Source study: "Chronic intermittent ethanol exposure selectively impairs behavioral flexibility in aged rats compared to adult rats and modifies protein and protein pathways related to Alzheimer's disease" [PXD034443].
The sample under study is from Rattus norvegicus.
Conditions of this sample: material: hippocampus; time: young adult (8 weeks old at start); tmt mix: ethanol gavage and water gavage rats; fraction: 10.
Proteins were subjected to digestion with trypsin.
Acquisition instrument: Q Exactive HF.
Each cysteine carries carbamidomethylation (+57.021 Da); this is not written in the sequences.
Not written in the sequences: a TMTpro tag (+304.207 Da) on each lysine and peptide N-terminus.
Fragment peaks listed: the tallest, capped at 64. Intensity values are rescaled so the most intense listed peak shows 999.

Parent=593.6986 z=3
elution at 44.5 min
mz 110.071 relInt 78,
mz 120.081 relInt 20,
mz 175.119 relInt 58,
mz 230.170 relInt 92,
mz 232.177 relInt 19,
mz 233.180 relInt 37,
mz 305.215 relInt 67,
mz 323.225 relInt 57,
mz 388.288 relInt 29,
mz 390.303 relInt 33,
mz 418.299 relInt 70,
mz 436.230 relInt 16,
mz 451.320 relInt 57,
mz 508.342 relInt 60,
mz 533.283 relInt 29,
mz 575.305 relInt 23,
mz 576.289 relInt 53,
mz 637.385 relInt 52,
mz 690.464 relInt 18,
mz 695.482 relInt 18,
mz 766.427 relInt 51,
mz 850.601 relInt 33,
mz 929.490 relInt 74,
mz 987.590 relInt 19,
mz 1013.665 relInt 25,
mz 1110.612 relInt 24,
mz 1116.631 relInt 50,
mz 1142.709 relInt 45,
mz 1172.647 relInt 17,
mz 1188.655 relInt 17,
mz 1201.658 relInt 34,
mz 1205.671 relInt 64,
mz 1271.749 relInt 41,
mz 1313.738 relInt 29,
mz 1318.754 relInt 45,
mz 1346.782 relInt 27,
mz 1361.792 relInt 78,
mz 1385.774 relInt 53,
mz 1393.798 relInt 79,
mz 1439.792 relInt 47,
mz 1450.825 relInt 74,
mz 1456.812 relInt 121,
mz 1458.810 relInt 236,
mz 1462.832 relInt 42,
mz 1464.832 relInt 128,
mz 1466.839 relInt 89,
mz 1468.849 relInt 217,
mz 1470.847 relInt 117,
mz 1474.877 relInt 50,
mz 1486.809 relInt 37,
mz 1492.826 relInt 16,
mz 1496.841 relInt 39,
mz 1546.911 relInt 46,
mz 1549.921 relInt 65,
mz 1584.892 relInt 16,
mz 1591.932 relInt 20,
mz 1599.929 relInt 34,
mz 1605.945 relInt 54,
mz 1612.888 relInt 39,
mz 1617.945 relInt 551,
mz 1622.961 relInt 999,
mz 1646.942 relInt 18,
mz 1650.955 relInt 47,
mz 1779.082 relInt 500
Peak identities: precursor (1779.08) | y6 (1361.79) | y5 (929.49) | b1 (418.30) | cleaved tag (305.22) | y2 (508.34) | y1 (451.32) | y3 (637.39) | y4 (766.43) | b4 (1142.71) | b5 (1271.75) | b2 (850.60) | a1 (390.30) | b3 (1013.67)
Top hit: IKYEEGK, 90%
Mods: only the fixed ones; Monoisotopic mass: 1778.0760 Da; Error: -1.1 ppm; Matched intensity: 22%; Cleavages seen: 6 of 6; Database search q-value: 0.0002; From protein: Anoctamin (Ano4, A0A0G2K0I0); Residues whose order the peaks leave open: none